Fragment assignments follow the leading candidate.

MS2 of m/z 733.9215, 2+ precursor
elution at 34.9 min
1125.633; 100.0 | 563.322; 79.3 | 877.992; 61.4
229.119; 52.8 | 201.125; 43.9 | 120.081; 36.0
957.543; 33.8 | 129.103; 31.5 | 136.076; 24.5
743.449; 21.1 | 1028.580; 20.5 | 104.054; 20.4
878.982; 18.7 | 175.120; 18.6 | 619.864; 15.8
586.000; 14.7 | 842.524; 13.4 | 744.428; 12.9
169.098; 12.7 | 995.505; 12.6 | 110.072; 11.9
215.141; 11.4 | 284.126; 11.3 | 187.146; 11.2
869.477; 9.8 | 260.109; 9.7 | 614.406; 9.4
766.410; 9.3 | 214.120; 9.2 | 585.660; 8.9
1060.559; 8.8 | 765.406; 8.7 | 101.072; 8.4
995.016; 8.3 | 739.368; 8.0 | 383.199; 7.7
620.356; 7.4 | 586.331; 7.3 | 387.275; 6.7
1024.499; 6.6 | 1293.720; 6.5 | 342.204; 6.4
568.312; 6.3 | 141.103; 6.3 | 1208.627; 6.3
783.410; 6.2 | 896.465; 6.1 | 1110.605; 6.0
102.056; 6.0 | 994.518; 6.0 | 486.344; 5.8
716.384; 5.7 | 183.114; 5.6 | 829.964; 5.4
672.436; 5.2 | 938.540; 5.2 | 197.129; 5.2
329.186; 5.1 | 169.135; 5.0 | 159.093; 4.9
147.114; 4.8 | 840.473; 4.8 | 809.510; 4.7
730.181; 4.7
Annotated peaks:
- y1+, 175.120
- y3+, 387.275
- y4+, 486.344
- y5+, 614.406
- y6+, 743.449
- y7+, 842.524
- y8+, 957.543
- y9+, 1028.580
- y10+, 1125.633
- y10++, 563.322
- y11++, 619.864
- b2+, 229.119
- b3+, 342.204
- a2+, 201.125
- internal-PA-CO, 141.103
- internal-PA, 169.098
- internal-PAD, 284.126
- internal-PADV, 383.199
- imm(Q), 101.072
- imm(E), 102.056
Assignment: DILPADVEQVVIR (prob. 0.99)
Monoisotopic mass: 1465.8140 Da
Intensity explained: 50%
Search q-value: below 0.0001

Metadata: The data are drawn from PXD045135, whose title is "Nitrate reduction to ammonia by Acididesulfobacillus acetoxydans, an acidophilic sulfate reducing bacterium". Species: Acididesulfobacillus acetoxydans. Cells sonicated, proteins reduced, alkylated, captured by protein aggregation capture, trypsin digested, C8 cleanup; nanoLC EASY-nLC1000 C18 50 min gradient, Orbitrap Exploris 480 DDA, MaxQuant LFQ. The protease used was trypsin. Mass spectrometer Orbitrap Exploris 480, fragmentation HCD.